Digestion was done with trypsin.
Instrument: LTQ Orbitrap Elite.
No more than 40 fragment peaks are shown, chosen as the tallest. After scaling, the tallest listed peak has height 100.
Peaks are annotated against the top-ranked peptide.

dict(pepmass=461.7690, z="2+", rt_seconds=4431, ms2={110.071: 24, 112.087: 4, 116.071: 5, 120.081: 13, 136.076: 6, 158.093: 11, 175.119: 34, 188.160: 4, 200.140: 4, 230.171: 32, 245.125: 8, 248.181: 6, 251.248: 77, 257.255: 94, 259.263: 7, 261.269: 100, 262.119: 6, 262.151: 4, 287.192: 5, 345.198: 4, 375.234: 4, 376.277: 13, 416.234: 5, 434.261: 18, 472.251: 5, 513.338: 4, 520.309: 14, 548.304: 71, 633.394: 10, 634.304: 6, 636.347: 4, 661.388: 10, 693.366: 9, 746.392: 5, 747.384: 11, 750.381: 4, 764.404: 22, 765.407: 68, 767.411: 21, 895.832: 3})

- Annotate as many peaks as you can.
  548.304	b4+
175.119	y1+
230.171	whole tag
520.309	a4+
120.081	immonium F
158.093	y1-NH3+
633.394	a5+
661.388	b5+
245.125	y2-NH3+
262.119	int. GGF
287.192	b1+
112.087	immonium R-NH3
262.151	y2+
636.347	y6+
375.234	y3+

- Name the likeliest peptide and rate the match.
  (+229.16)-GGGFLSR (0.95)

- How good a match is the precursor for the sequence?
  The m/z should be 461.7690 in theory, so the error is -0.1 ppm.

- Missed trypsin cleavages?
  Missed cleavages: none.